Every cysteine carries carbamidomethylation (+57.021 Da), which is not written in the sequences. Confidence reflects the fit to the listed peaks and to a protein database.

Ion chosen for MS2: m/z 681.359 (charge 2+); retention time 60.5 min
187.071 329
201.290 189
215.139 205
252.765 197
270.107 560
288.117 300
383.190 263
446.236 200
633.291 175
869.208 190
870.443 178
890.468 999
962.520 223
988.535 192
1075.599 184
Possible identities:
1) DATLAPLEFWAK (probable)
Modified residues: none
Calculated mass: 1360.7027 Da
Explained intensity: 61%
Protein: Uncharacterized protein ZK1098.2 (ZK1098.2, P34601)
Labelled peaks:
m/z 890.468: y7
m/z 270.107: b3-H2O
m/z 187.071: b2
m/z 288.117: b3
m/z 383.190: b4-H2O
m/z 215.139: internal-TL

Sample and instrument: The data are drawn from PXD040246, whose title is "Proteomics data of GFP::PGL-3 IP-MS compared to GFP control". Organism of origin: Caenorhabditis elegans. Experimental condition: material: embryos; treatment: heat stress (26 °C); extract: GFP-Trap immunoprecipitation. Digestion was done with trypsin. Fragment spectra were generated by HCD and measured on Orbitrap Exploris 480.